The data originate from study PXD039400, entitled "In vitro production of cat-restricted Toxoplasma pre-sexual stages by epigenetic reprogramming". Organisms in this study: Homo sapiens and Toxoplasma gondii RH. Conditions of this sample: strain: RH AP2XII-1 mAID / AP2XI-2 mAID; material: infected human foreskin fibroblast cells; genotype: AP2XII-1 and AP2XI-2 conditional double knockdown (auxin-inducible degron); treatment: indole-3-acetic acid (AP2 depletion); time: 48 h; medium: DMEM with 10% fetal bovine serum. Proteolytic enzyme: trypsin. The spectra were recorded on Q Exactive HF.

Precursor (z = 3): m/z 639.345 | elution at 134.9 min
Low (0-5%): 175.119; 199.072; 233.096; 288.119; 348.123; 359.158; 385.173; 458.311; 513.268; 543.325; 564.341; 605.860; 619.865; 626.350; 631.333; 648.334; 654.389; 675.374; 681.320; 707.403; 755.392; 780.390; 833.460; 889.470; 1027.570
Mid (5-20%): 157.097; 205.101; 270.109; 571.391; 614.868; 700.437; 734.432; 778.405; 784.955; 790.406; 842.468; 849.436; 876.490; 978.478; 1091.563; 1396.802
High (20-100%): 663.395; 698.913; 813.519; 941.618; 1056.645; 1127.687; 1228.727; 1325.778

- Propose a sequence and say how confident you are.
  TMDTAAPTADKLEIAIVR
Confidence: secure
Competing matches: -

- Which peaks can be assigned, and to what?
  175.12 (y_1), 458.31 (y_4), 571.39 (y_5), 700.44 (y_6), 813.52 (y_7), 941.62 (y_8), 1056.65 (y_9), 1127.69 (y_10), 564.34 (y_10^2), 1228.73 (y_11), 614.87 (y_11^2), 1325.78 (y_12), 663.40 (y_12^2), 698.91 (y_13^2), 734.43 (y_14^2), 784.96 (y_15^2), 842.47 (y_16^2), 233.10 (b_2), 348.12 (b_3), 605.86 (y_11-18^2), 654.39 (y_12-18^2), 833.46 (y_16-18^2), 205.10 (a_2), 270.11 (int DTA-18), 288.12 (int DTA), 359.16 (int DTAA), 385.17 (int PTAD), 513.27 (int PTADK), 626.35 (int PTADKL)

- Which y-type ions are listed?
  y1, y4, y5, y6, y7, y8, y9, y10, y11, y12, y13, y14, y15 and y16.